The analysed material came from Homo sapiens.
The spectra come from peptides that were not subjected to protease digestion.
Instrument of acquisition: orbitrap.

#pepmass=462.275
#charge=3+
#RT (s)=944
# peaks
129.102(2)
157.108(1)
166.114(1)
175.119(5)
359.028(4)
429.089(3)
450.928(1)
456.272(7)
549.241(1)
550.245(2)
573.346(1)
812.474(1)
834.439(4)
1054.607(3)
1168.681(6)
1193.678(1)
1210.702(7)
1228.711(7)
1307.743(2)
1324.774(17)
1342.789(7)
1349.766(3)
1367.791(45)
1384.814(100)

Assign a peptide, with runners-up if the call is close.
RRLKEEIERR - very high, 99%

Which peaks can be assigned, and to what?
157.108 -> b2^2, 166.114 -> y2^2, 175.119 -> y1, 456.272 -> prec-H2O^3, 573.346 -> y4, 812.474 -> b6, 1054.607 -> b8, 1193.678 -> b9-NH3, 1210.702 -> b9, 1228.711 -> y9, 1384.814 -> prec